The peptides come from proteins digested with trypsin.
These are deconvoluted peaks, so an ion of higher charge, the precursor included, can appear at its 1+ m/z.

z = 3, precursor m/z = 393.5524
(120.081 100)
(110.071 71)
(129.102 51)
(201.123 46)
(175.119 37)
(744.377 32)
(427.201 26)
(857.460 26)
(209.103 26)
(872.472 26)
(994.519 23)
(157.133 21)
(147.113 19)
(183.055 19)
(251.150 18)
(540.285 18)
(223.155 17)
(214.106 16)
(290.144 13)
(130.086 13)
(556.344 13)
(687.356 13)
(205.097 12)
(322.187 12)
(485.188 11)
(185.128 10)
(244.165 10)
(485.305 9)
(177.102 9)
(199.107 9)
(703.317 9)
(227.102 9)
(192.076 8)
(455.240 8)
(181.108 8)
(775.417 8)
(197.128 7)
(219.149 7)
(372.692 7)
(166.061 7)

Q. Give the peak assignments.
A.
- y1 +R, 175.119
- y2 +D, 290.144
- y3 +H, 427.201
- y3^2, 214.106
- y4 +L, 540.285
- y5 +F, 687.356
- y6 +G, 744.377
- y6^2, 372.692
- y7 +L, 857.460
- y8 +H, 994.519
- b2 +IA, 185.128
- b3 +H, 322.187
- a2, 157.133
- int. GF-CO, 177.102
- int. AH-CO, 181.108
- int. GF, 205.097
- int. AH, 209.103
- int. HL-CO, 223.155
- int. HL, 251.150
- int. HLGF, 455.240
- immonium H, 110.071
- immonium F, 120.081

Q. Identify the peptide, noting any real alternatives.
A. IAHLGFLHDR
Est. probability: 99%